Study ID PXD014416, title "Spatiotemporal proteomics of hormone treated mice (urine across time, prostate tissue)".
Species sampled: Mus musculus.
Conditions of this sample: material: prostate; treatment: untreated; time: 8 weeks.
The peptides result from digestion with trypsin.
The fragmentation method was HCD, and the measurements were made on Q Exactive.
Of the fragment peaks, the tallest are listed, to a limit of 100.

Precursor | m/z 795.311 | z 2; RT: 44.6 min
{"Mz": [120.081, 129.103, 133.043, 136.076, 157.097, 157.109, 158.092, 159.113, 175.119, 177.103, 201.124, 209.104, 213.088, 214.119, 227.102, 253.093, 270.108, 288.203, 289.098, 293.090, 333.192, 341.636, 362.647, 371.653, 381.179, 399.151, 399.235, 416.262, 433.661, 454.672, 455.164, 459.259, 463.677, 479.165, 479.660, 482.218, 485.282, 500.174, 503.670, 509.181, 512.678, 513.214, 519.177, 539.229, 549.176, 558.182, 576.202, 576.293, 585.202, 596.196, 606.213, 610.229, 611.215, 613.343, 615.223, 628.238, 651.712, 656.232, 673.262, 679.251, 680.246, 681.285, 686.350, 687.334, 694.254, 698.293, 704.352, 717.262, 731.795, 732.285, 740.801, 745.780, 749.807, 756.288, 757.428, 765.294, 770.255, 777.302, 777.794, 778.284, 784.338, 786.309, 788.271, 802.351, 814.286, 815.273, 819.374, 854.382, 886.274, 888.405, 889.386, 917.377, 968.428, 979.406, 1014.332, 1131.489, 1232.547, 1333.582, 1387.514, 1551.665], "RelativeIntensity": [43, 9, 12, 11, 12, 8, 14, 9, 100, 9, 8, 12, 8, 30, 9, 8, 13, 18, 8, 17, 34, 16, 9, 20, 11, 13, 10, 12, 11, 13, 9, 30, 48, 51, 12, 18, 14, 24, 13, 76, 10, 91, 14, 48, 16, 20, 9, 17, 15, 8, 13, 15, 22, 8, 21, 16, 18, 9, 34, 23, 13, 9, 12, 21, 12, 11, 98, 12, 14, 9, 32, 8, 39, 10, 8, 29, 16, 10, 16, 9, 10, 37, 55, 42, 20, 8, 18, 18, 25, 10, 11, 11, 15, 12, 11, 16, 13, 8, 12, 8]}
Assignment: VGGFPDC(+57.02)DQC(+57.02)QLR with a calcium ion in place of two protons (+37.947 Da); the site is not settled (confidence 90%)
From protein: Mucin-2 (Fcgbpl1, E9PVG8)
Residues: 1813-1825
Precursor neutral mass: 1588.607 Da
Fragment assignments:
- 175.12: y1
- 288.20: y2
- 416.26: y3
- 576.29: y4
- 704.35: y5
- 819.37: y6
- 979.41: y7
- 615.22: y9^2
- 717.26: y11^2
- 745.78: y12^2
- 157.10: b2
- 214.12: b3
- 611.22: b6
- 886.27: b8
- 1014.33: b9
- 157.11: y1-H2O
- 158.09: y1-NH3
- 399.24: y3-NH3
- 802.35: y6-NH3
- 558.18: y8-NH3^2
- 606.21: y9-H2O^2
- 680.25: y10-NH3^2
- 129.10: a2
- 786.31: precursor-H2O^2
- 120.08: imm(F)
- 133.04: imm(C(cam))